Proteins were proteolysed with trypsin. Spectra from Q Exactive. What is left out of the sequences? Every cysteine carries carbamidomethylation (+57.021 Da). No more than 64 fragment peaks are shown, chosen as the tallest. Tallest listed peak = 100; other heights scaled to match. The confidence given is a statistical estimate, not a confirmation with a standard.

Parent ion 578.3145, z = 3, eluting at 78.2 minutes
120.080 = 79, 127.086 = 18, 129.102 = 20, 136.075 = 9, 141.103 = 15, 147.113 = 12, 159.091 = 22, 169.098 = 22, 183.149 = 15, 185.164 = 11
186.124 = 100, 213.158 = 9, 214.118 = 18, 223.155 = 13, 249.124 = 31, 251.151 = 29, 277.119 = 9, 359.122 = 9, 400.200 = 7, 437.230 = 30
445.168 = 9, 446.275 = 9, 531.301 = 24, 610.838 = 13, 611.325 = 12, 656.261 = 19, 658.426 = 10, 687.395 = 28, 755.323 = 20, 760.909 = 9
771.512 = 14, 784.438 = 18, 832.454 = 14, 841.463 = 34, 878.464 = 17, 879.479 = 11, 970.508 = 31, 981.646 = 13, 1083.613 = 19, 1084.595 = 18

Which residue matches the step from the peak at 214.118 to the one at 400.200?
Delta = 186.082; match: tryptophan (W) (residue mass 186.079).

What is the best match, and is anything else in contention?
NVWLHLEGPGVMRPK
Probability: 99%
Next best: none close

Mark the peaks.
147.113 → y1
531.301 → y4
687.395 → y6
784.438 → y7
841.463 → y8
970.508 → y9
1083.613 → y10
610.838 → y11²⁺
214.118 → b2
400.200 → b3
129.102 → y1-H2O
186.124 → a2
437.230 → internal-WLH
159.091 → immonium W